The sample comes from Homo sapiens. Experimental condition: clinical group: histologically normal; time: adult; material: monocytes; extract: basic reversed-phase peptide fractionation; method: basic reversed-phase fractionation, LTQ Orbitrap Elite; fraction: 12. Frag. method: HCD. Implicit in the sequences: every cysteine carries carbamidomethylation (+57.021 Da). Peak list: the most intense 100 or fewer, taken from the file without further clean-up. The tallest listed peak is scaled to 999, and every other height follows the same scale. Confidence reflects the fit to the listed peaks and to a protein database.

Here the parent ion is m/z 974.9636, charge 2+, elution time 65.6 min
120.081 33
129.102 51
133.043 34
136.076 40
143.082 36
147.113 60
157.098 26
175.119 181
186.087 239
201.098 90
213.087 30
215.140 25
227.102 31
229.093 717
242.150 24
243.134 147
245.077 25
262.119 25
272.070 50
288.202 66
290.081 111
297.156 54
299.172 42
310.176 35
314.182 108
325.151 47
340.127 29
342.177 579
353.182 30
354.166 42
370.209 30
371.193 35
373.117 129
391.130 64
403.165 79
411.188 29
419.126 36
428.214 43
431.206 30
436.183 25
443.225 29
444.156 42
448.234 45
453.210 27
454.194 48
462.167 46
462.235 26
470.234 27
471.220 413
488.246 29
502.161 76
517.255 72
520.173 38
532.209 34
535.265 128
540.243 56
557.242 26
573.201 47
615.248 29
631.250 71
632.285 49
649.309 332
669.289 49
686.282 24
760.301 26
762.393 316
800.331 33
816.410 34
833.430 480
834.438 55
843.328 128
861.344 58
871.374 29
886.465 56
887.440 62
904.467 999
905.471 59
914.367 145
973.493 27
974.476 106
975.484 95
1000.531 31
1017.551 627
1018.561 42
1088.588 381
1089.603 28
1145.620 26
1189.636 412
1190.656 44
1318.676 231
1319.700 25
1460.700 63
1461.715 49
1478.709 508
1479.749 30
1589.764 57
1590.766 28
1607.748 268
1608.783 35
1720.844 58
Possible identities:
- (+43.01)-GQLECETAIAALNSCLR	0.99
Intensity explained: 83%
Cleavages seen: 15 of 16
Residues whose order the peaks leave open: G1-Q2
Ions assigned: 175.119 y1, 288.202 y2, 448.234 y3, 535.265 y4, 649.309 y5, 762.393 y6, 833.430 y7, 904.467 y8, 1017.551 y9, 1088.588 y10, 1189.636 y11, 1318.676 y12, 1478.709 y13, 1607.748 y14, 1720.844 y15, 229.093 b2, 342.177 b3, 471.220 b4, 631.250 b5, 760.301 b6, 861.344 b7, 431.206 y3-NH3, 517.255 y4-H2O, 632.285 y5-NH3, 816.410 y7-NH3, 886.465 y8-H2O, 887.440 y8-NH3, 1000.531 y9-NH3, 1460.700 y13-H2O, 325.151 b3-NH3, 453.210 b4-H2O, 454.194 b4-NH3, 843.328 b7-H2O, 914.367 b8-H2O, 201.098 a2, 314.182 a3, 443.225 a4, 143.082 AA internal, 215.140 LE-CO internal, 242.150 QL internal, 243.134 LE internal, 272.070 EC-H2O internal, 290.081 EC internal, 299.172 ALN internal, 353.182 QLE-H2O internal, 370.209 AALN internal, 371.193 QLE internal, 373.117 CET-H2O internal, 391.130 CET internal, 403.165 LEC internal, 419.126 ECE internal, 462.167 CETA internal, 520.173 ECET internal, 532.209 LECE internal, 133.043 imm(C(cam)), 834.438 y7 isotope, 905.471 y8 isotope, 1018.561 y9 isotope, 1461.715 y13-H2O isotope